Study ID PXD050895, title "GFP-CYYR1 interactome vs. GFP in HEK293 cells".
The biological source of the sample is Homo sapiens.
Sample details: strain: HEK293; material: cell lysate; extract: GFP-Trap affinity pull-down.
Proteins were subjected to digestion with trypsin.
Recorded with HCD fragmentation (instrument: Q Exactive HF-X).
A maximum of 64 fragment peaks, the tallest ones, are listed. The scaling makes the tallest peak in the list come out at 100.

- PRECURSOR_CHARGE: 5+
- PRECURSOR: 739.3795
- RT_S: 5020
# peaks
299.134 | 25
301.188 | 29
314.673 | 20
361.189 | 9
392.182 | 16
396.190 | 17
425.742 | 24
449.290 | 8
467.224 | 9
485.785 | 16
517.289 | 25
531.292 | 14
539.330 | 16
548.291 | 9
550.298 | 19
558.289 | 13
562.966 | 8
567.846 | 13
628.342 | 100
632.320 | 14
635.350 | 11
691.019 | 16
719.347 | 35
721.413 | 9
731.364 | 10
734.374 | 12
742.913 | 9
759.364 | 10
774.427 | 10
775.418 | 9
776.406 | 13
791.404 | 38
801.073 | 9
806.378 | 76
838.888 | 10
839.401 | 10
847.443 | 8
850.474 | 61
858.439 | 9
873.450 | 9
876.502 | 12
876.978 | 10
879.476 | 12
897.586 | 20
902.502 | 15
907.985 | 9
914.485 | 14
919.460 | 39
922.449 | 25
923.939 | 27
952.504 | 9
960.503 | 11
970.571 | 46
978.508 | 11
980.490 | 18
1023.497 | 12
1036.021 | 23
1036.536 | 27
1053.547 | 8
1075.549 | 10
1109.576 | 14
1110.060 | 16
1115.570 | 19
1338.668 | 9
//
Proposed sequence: LTTHKEELYPKNPYLQDFLSAEGVLSSDGVWR (0.90)
Calculated monoisotopic mass: 3691.8522 Da; Explained intensity: 28%; Bonds covered: 13 of 31; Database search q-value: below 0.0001; Source protein: Protein misato homolog 1 (MSTO1, Q9BUK6); Location: 101-132; Organism: Homo sapiens; Order taken from the database: L1-L8, P10-P13, Y14-L15, L19-E22, G23-V24, G29-R32
Fragment assignments:
| m/z | ion |
|---|---|
| 517.289 | y4 |
| 558.289 | b9 2+ |
| 632.320 | y5 |
| 691.019 | b17 3+ |
| 719.347 | y6 |
| 776.406 | b13 2+ |
| 806.378 | y7 |
| 873.450 | b22 3+ |
| 914.485 | b15 2+ |
| 919.460 | y8 |
| 952.504 | b8 |
| 978.508 | b16 2+ |
| 1036.021 | b17 2+ |
| 1075.549 | y10 |
| 1109.576 | b18 2+ |
| 1115.570 | b9 |
Probable second peptide in the scan: DLYANTVLSGGTTMYPGIADR, 3+, precursor 739.03. Ions: b3 392.182, y6 628.342, y7 791.404, y8 922.449